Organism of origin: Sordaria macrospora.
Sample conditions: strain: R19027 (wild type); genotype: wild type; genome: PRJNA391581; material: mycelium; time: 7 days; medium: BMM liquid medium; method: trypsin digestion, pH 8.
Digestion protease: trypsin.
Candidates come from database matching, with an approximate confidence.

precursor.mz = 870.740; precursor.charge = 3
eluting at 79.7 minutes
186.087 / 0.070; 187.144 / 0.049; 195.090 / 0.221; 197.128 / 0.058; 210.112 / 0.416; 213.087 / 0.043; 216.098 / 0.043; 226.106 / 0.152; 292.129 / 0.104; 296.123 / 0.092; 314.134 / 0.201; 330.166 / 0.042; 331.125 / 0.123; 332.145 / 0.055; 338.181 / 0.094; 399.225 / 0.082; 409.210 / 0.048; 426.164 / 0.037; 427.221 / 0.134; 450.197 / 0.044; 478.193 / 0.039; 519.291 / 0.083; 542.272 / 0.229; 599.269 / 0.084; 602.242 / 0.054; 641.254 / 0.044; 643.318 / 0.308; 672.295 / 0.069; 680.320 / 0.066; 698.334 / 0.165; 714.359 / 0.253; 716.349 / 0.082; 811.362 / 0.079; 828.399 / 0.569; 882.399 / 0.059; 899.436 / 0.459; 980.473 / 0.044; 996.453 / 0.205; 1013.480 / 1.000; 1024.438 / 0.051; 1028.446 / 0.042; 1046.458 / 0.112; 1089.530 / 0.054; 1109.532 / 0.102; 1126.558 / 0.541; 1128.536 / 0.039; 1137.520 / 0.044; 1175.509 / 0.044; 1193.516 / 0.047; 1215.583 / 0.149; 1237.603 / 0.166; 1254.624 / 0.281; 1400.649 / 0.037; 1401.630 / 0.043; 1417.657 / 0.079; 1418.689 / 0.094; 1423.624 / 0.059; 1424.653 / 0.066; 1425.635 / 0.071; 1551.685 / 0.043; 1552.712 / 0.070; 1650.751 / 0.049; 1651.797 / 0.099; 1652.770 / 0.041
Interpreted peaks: 338.181 y2 | 542.272 y4 | 643.318 y5 | 714.359 y6 | 828.399 y7 | 899.436 y8 | 1013.480 y9 | 1126.558 y10 | 1254.624 y11 | 332.145 b3 | 716.349 b7 | 1046.458 b10 | 996.453 y9-NH3 | 1109.532 y10-NH3 | 1237.603 y11-NH3 | 1400.649 y12-NH3 | 213.087 b2-H2O | 314.134 b3-H2O | 427.221 b4-H2O | 599.269 b6-H2O | 698.334 b7-H2O | 1028.446 b10-H2O | 1175.509 b11-H2O | 186.087 int(NA) | 216.098 int(SQ) | 292.129 int(YQ) | 330.166 int(TID) | 331.125 int(SQD) | 426.164 int(DFY) | 478.193 int(SQDF)
Plausible peptides:
  ETTIDGVSQDFYQLNANATGFYR | 0.99
PTMs: none
Calculated monoisotopic mass: 2609.2034 Da
Share of listed intensity explained: 67%
From protein: Leukotriene A-4 hydrolase homolog (SMACR_09169, A0A8S9A0X3)
Position in protein: 666-688
Order taken from the database: E1-T3, I4-V7, S8-D10, F11-Y12, G20-F21, Y22-R23